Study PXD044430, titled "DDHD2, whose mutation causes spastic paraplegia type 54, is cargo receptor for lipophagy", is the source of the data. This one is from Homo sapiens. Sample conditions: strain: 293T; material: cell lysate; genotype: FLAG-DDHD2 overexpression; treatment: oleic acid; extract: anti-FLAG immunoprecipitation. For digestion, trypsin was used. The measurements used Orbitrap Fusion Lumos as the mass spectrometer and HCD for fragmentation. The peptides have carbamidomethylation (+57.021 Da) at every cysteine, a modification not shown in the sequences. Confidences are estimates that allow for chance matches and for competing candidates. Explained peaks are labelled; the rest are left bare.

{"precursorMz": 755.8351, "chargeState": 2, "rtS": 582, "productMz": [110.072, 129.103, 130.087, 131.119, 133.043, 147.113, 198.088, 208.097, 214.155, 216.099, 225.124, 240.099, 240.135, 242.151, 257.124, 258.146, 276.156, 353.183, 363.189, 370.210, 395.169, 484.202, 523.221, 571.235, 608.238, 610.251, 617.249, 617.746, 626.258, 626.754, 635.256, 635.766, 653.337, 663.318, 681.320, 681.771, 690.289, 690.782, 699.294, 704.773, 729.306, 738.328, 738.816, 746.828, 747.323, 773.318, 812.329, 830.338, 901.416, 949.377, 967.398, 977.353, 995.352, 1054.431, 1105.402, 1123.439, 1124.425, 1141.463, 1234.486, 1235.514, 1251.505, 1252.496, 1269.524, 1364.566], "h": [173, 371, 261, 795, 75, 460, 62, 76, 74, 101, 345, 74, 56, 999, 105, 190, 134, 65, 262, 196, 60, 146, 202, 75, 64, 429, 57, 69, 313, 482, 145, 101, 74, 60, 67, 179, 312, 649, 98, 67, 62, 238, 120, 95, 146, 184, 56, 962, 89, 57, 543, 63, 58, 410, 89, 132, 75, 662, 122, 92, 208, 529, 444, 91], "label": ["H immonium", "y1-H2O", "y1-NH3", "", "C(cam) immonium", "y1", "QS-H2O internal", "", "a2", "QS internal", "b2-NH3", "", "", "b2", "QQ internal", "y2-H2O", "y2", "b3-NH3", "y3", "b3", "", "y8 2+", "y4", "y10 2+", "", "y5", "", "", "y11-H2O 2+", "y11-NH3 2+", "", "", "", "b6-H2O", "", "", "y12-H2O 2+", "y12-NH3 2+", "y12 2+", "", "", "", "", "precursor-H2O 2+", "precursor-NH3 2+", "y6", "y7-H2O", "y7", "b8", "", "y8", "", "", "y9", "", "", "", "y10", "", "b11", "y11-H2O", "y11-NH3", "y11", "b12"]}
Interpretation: LQQSSHGYSCSEK - very strong, 99%
Elemental formula: C61H95N19O24S
Precursor mass error: +2.5 ppm
Cleavages seen: 12 of 12
From protein: Integral membrane protein GPR180 (GPR180, Q86V85)
Species: Homo sapiens
Neutral mass: 1509.656 Da